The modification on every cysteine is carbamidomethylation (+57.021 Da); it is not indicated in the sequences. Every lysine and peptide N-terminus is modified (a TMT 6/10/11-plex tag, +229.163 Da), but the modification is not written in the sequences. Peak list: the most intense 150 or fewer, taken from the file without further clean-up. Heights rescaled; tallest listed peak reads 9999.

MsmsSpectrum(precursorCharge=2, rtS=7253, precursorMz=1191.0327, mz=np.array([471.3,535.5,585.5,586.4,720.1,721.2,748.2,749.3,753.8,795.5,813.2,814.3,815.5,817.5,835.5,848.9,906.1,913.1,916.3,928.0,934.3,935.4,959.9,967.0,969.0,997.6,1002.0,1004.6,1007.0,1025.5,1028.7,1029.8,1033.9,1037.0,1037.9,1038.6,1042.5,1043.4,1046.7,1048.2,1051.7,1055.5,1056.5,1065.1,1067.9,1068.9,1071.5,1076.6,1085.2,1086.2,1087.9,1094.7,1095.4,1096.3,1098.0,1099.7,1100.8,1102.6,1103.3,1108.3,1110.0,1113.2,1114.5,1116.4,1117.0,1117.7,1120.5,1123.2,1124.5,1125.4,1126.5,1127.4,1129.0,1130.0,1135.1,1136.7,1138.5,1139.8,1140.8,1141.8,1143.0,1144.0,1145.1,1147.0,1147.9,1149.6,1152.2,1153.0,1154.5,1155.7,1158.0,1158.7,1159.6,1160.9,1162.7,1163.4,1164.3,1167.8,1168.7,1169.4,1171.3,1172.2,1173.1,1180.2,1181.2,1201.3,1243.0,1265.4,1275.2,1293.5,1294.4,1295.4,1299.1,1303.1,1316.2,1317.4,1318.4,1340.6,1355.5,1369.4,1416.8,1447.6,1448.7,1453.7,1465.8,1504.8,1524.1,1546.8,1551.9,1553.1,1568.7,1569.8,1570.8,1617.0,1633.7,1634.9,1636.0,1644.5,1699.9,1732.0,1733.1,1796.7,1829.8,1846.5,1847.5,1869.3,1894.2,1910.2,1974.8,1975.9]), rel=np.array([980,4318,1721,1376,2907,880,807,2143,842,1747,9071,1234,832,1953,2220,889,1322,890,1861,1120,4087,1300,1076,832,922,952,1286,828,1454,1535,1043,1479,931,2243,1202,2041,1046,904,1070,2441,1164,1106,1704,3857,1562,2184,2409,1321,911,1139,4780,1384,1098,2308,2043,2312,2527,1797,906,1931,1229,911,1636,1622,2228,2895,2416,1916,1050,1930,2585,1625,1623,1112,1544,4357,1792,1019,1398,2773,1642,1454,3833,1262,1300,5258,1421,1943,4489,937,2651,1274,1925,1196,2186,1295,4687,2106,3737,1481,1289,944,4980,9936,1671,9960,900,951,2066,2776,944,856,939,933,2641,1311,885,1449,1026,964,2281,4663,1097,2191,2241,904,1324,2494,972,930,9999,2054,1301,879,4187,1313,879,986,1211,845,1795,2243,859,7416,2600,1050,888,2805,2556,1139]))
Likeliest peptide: IQNYSVMDICDYDESSGR
Confidence: 99%
PTMs: only the fixed ones; Chemical formula: C96[13C]4H154N25[15N]O37S2; Calculated monoisotopic mass: 2380.0514 Da; Share of listed intensity explained: 30%; Bond coverage: 10 of 17; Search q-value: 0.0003; Protein's organism: Homo sapiens; Measured neutral mass: 2380.051 Da
Peak annotations:
- b2, 471.3
- b4, 748.2
- y7, 813.2
- y7 isotope, 814.3
- b6-H2O, 916.3
- y8, 928.0
- b6, 934.3
- b6 isotope, 935.4
- y9, 1087.9
- b8-NH3, 1163.4
- b8, 1180.2
- b8 isotope, 1181.2
- y10, 1201.3
- b9, 1293.5
- b9 isotope, 1294.4
- y11, 1316.2
- y12, 1447.6
- y12 isotope, 1448.7
- b10, 1453.7
- b11, 1568.7
- b11 isotope, 1569.8
- y14, 1633.7
- y14 isotope, 1634.9
- y15, 1796.7
- b13, 1846.5
- b13 isotope, 1847.5

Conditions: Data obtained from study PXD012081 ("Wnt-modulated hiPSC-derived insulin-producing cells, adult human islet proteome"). The sample was taken from Homo sapiens. Sample conditions: run type: fraction series; material: hiPSC-derived pancreatic endocrine cells and adult pancreatic islets (mixed in TMT pool); extract: basic pH reversed-phase peptide fraction. The protein sample was treated with trypsin for digestion. Acquired on Orbitrap Fusion with CID. Expect fragment mass errors of up to 0.5 m/z.